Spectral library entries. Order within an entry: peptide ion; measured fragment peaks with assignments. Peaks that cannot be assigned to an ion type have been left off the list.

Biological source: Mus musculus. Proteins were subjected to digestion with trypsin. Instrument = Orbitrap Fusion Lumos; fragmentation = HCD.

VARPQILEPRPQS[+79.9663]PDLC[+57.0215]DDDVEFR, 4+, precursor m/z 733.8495
171.112 7 b2
175.119 19 y1
213.086 6 internal PD
226.119 11 y3++
231.061 6 internal DD
243.135 6 internal LE
254.159 5 internal RP
322.188 30 y2
327.214 10 b3
451.232 28 y3
528.208 11 y8++
550.298 23 y4
552.323 16 b5
580.852 14 b10++
637.413 6 a6
665.325 21 y5
665.416 18 b6
693.403 10 b12++
727.915 29 b13-H3PO4++
728.414 32 b13-H3PO4++ isotope
778.502 8 b7
780.354 36 y6
833.957 100 b15-H3PO4++
874.440 7 b15-NH3++
877.358 7 y7-H2O
882.944 47 b15++
890.497 29 b8-NH3
895.380 63 y7
907.537 30 b8
939.482 9 b16++
939.986 13 b16++ isotope
964.443 12 y16-H3PO4++
1055.413 44 y8
1168.485 6 y9
Conf.: almost certain, 99%

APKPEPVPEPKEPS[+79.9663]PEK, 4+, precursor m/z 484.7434
169.097 21 b2
310.674 100 b6++
355.200 30 y3-H2O
373.210 22 y3
398.717 16 y7-H3PO4++
447.240 48 y8-H3PO4++
452.247 96 internal PKPE
496.230 44 y8++
523.287 66 b5
539.283 41 y5-H3PO4
560.285 64 y10-H3PO4++
609.278 30 y10++
620.337 38 b6
637.251 20 y5
668.328 20 y6-H3PO4
893.471 63 y8-H3PO4
991.446 52 y8
Conf.: almost certain, 99%